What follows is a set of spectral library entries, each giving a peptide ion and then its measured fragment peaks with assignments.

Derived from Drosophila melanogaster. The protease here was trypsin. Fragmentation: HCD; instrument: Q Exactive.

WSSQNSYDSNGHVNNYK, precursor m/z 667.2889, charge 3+
> 1511.659 [947] <y13>
> 1397.605 [1181] <y12>
> 1310.569 [1322] <y11>
> 1147.513 [2986] <y10>
> 1130.481 [865] <y10-NH3>
> 1071.433 [1061]
> 1032.485 [2018] <y9>
> 1015.455 [743] <y9-NH3>
> 1007.442 [918]
> 945.455 [1140] <y8>
> 943.381 [1067]
> 907.395 [642] <y16²⁺>
> 879.385 [1139]
> 831.411 [1938] <y7>
> 828.351 [633]
> 811.840 [691] <y14-NH3²⁺>
> 803.334 [764]
> 774.394 [1212] <y6>
> 756.332 [947] <y13²⁺>
> 747.816 [770] <y13-NH3²⁺>
> 699.304 [910] <y12²⁺>
> 681.321 [1067]
> 655.790 [877] <y11²⁺>
> 637.331 [2273] <y5>
> 582.253 [1226]
> 574.261 [1059] <y10²⁺>
> 538.262 [3493] <y4>
> 521.233 [759] <y4-NH3>
> 516.745 [1124] <y9²⁺>
> 453.209 [802]
> 429.089 [1007]
> 424.218 [1266] <y3>
> 361.026 [920]
> 359.028 [6821]
> 355.070 [1444]
> 343.140 [1175] <b3-H2O>
> 341.016 [1139]
> 338.182 [4536]
> 326.113 [948]
> 313.113 [708]
> 310.176 [1542] <y2>
> 299.062 [790]
> 285.009 [942]
> 274.118 [1126] <b2>
> 262.086 [1071]
> 257.092 [2479]
> 246.123 [918] <a2>
> 239.097 [731]
> 229.096 [1523]
> 228.113 [1079]
> 225.042 [977]
> 223.107 [1039]
> 216.098 [1975] <internal-SQ>
> 202.082 [730] <internal-NS>
> 198.087 [933] <internal-SQ-H2O>
> 183.092 [666]
> 181.061 [2066]
> 175.119 [612]
> 174.090 [704]
> 170.060 [3042]
> 159.092 [9999] <immonium W>
> 156.081 [1385]
> 149.045 [712]
> 147.113 [1033] <y1>
Conf.: 0.99

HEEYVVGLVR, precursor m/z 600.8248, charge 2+
> 1063.578 [2690] <y9>
> 934.536 [3217] <y8>
> 916.531 [320] <y8-H2O>
> 887.401 [295]
> 822.408 [667]
> 821.411 [600]
> 820.407 [532]
> 805.492 [1662] <y7>
> 738.367 [3130]
> 737.364 [2441]
> 736.362 [915]
> 658.282 [274] <b5>
> 642.427 [970] <y6>
> 582.812 [421]
> 567.276 [538]
> 566.268 [330]
> 559.214 [356] <b4>
> 543.360 [973] <y5>
> 541.244 [317]
> 444.294 [604] <y4>
> 426.218 [738]
> 425.215 [731]
> 425.130 [540]
> 411.206 [466]
> 396.143 [502]
> 394.176 [504]
> 378.141 [1372] <b3-H2O>
> 315.083 [466]
> 313.152 [299]
> 312.141 [441]
> 311.135 [324]
> 287.135 [2397]
> 283.144 [1560]
> 278.062 [271]
> 267.108 [3388] <b2>
> 259.140 [354]
> 257.161 [332] <y2-NH3>
> 249.098 [1116] <b2-H2O>
> 239.114 [2134] <a2>
> 233.165 [290]
> 230.081 [756]
> 221.103 [622]
> 194.093 [394]
> 186.087 [566]
> 176.103 [855]
> 176.082 [294]
> 175.119 [2174] <y1>
> 174.055 [382]
> 166.086 [1216]
> 159.077 [1248]
> 158.092 [413] <y1-NH3>
> 138.066 [322]
> 136.076 [2981] <immonium Y>
> 131.082 [360]
> 129.102 [270]
> 120.081 [3967]
> 116.071 [291]
> 110.072 [9999] <immonium H>
> 101.071 [3794]
> 93.045 [342]
> 86.097 [875] <immonium L/I>
> 84.081 [465]
> 84.045 [1880] <immonium E-H2O>
> 83.061 [454]
Conf.: 0.99

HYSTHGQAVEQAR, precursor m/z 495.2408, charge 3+
> 1189.289 [548]
> 901.116 [601]
> 858.438 [1855] <y8>
> 801.419 [704] <y7>
> 673.357 [1835] <y6>
> 602.327 [1035] <y5>
> 595.305 [560]
> 503.256 [1371] <y4>
> 498.254 [881] <y9²⁺>
> 489.957 [974]
> 489.622 [943]
> 471.202 [542] <b4-H2O>
> 441.694 [828] <b8²⁺>
> 406.178 [1262] <b7²⁺>
> 350.663 [856]
> 342.150 [1063] <b6²⁺>
> 313.639 [667] <b5²⁺>
> 301.132 [859] <b2>
> 299.639 [1278]
> 273.134 [884] <a2>
> 260.196 [779]
> 254.273 [449]
> 225.100 [530]
> 198.170 [416]
> 195.088 [652] <internal-HG>
> 175.120 [1222] <y1>
> 171.077 [774]
> 159.112 [479]
> 159.092 [1493]
> 152.694 [415]
> 148.060 [579]
> 147.113 [1618]
> 140.866 [403]
> 136.076 [1258] <immonium Y>
> 130.087 [953]
> 130.065 [722]
> 129.103 [2401]
> 126.092 [1085]
> 124.095 [466]
> 110.079 [809]
> 110.072 [9999] <immonium H>
Conf.: 0.99

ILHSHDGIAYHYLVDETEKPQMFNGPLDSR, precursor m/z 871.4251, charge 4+
> 1389.688 [448] <y12>
> 1361.632 [476]
> 1264.594 [466]
> 1261.599 [5341] <y11>
> 1244.600 [614] <b11>
> 1234.600 [525]
> 1164.546 [494] <y10>
> 1120.543 [1772] <y19²⁺ isotope>
> 1120.040 [826] <y19²⁺>
> 1111.539 [977] <b19²⁺>
> 1107.557 [2308] <b10>
> 1105.556 [824]
> 1048.519 [454]
> 1047.497 [451] <b18²⁺>
> 1040.491 [799] <y27³⁺>
> 1038.501 [1832] <y18²⁺>
> 1036.492 [1311] <y9>
> 1000.461 [421]
> 991.514 [763]
> 981.966 [983] <y17²⁺>
> 944.498 [1182] <b9>
> 932.439 [1039]
> 905.445 [1637] <y8>
> 882.434 [556]
> 881.392 [652]
> 878.439 [1700]
> 875.422 [537]
> 873.465 [622] <b8>
> 868.436 [513]
> 867.416 [410]
> 819.454 [9999]
> 817.446 [443]
> 815.375 [728]
> 815.125 [644]
> 810.897 [470]
> 810.414 [718] <b14²⁺>
> 805.464 [663]
> 779.366 [985]
> 761.379 [793]
> 760.888 [857] <b13²⁺>
> 760.372 [479] <b7>
> 758.380 [1177] <y7>
> 716.409 [608]
> 704.344 [1662] <b12²⁺>
> 703.355 [549] <b6>
> 695.351 [660] <y12²⁺>
> 690.351 [626]
> 677.400 [983]
> 664.340 [634]
> 648.304 [465]
> 644.337 [1402] <y6>
> 631.303 [1050] <y11²⁺>
> 622.811 [1824] <b11²⁺>
> 608.814 [864]
> 603.323 [1837]
> 591.760 [461]
> 587.311 [417] <y5>
> 530.333 [665]
> 509.728 [510]
> 472.751 [443] <b9²⁺>
> 417.248 [626]
> 364.233 [1278] <b3>
> 262.151 [3740] <y2>
> 240.134 [518]
Conf.: 0.99